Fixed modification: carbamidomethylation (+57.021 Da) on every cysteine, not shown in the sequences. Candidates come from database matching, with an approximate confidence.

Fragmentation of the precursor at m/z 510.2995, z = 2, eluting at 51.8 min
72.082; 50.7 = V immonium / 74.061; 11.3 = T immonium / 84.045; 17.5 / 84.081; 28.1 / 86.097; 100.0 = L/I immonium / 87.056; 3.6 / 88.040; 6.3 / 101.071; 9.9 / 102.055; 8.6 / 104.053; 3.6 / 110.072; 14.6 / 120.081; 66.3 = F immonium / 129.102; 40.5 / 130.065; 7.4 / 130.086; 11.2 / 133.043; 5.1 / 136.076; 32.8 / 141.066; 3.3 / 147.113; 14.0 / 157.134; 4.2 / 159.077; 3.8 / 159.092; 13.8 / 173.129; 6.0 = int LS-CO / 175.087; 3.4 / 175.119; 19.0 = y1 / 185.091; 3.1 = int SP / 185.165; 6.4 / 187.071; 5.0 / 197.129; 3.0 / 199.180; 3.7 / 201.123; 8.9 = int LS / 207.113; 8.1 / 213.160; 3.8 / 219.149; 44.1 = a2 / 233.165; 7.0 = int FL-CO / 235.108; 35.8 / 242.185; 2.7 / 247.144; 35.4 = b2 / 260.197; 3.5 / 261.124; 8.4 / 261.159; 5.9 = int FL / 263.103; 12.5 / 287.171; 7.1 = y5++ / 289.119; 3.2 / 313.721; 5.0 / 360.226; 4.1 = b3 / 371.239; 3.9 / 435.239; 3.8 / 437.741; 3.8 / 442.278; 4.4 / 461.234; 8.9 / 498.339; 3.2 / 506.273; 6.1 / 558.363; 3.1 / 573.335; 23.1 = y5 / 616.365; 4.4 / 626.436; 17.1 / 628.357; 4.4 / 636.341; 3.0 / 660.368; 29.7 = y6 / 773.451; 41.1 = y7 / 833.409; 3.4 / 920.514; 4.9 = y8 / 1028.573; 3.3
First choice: VFLSPTSLR (98%)
Monoisotopic mass: 1018.5811 Da; Error: +3.2 ppm; Intensity explained: 54%; Source protein: Proto-oncogene tyrosine-protein kinase receptor Ret (RET, P07949); Residues: 125-133; Measured neutral mass: 1018.584 Da; Stretches of unproven order: P5-L8

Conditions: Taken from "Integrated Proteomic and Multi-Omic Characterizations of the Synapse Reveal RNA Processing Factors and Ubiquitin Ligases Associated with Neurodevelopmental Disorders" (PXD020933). Species in the dataset: Homo sapiens and Mus musculus. PSD fractionation (sucrose/Triton/deoxycholate) or antibody immunoprecipitation from cortex lysate; SDS-PAGE, gel slices trypsin-digested, peptides extracted, stage-tip desalting; nanoLC (EASY-nLC1200) on Q Exactive Plus Orbitrap. Experimental condition: strain: hiPSC-derived induced neurons; material: induced neurons; time: 3 weeks; extract: postsynaptic density fraction. The digest was prepared with trypsin. Fragmentation mode: HCD.